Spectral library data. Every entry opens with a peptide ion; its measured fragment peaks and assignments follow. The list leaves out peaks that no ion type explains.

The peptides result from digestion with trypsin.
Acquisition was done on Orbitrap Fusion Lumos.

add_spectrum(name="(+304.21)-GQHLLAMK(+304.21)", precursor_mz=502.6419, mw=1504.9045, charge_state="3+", x=[110.071,199.180,227.174,251.149,305.215,314.179,362.235,370.721,427.263,451.319,462.299,462.781,490.293,582.359,599.356,610.327,627.352,653.396,712.439,740.436,766.479,853.520,879.565,924.565], I=[0.43,0.02,0.02,0.02,0.04,0.97,0.09,0.30,0.10,0.25,0.12,0.04,1.00,0.27,0.10,0.01,0.41,0.35,0.02,0.03,0.27,0.01,0.04,0.01], label=["Imm-H","int(LL-28)","int(LL)","int(HL)","intact tag","b3^2+","b1","b4^2+","b5^2+","y1","a2","b6^2+","b2","y2","a3","b3-17","b3","y3","a4","b4","y4","b5","y5","b6"])
Conf.: 0.99

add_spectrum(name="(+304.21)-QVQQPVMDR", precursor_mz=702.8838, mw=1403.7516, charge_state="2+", x=[175.119,273.119,290.146,305.215,328.169,356.194,404.159,405.276,421.184,433.272,443.195,504.345,532.341,600.278,617.307,632.403,660.398,694.371,727.356,728.341,745.369,760.464,771.430,788.458,856.398,873.426,972.493,984.580], I=[0.86,0.15,0.13,0.16,0.08,0.07,0.24,0.15,0.08,1.00,0.19,0.08,0.59,0.35,0.63,0.07,0.63,0.30,0.08,0.12,0.24,0.17,0.09,1.00,0.12,0.40,0.64,0.14], label=["y1","y2-17","y2","intact tag","int(PVM)","int(VQQ)","y3-17","a1","y3","b1","int(PVMD)","a2","b2","y5-17","y5","a3","b3","parent-17^2+","y6-18","y6-17","y6","a4","b4-17","b4","y7-17","y7","y8","b6"])
Conf.: 0.99

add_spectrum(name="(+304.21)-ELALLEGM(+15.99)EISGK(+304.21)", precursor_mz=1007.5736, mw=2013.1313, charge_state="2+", x=[434.255,451.320,547.339,595.370,618.378,731.466,973.583,974.594,1024.527], I=[0.44,1.00,0.70,0.41,0.71,0.29,0.41,0.47,0.34], label=["b1","y1","b2","y3","b3","b4","b6","b6 isotope","y7-17"])
Conf.: 0.99

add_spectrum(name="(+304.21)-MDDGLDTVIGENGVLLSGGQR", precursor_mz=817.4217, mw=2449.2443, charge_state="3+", x=[305.214,358.134,417.220,436.254,504.250,551.281,617.335,666.309,723.329,730.416,829.488,836.415,886.512,951.439,1000.554,1034.474,1052.489,1133.552,1151.553,1169.593,1186.616,1264.645,1299.702], I=[0.15,0.12,0.18,0.17,0.69,0.30,0.32,0.27,1.00,0.66,0.19,0.39,0.35,0.48,0.44,0.56,0.35,0.21,0.59,0.18,0.70,0.23,0.36], label=["intact tag","int(GENG)","y4","b1","y5","b2","y6","b3","b4","y7","y8","b5","y9","b6","y10","b7-18","b7","b8-18","b8","y12-17","y12","b9","y13"])
Conf.: 0.99

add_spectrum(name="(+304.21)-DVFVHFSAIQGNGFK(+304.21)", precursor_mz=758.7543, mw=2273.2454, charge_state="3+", x=[110.071,285.135,305.215,420.241,451.319,451.755,519.308,525.290,559.800,568.805,595.318,598.387,604.324,638.384,655.410,666.377,724.899,737.448,765.445,769.453,826.474,902.500,937.506,954.528,1050.592,1067.616,1208.651], I=[0.49,0.05,0.09,0.15,0.35,0.74,0.18,0.29,0.47,0.41,0.52,0.09,0.34,0.06,0.16,0.50,0.06,0.13,1.00,0.12,0.34,0.11,0.18,0.17,0.05,0.06,0.04], label=["Imm-H","int(HF)","intact tag","b1","y1","b5^2+","b2","b6^2+","b7-18^2+","b7^2+","b8-18^2+","y2","b8^2+","a3","y3","b3","b10^2+","a4","b4","y4","y5","b5","y6-17","y6","y7-17","y7","y9-17"])
Conf.: 0.99

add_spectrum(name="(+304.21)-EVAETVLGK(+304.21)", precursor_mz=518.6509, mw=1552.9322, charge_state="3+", x=[305.215,311.217,434.257,451.321,505.333,508.342,533.325,576.370,604.363,621.425,705.411,720.496,733.405,806.458,816.442,821.540,834.452,915.512,933.521], I=[0.04,0.02,0.20,0.18,0.03,1.00,0.34,0.02,0.40,0.45,0.03,0.02,0.41,0.04,0.44,0.01,0.28,0.06,0.06], label=["intact tag","y3^2+","b1","y1","a2","y2","b2","a3","b3","y3","a4","y4","b4","a5","b5-18","y5","b5","b6-18","b6"])
Conf.: 0.99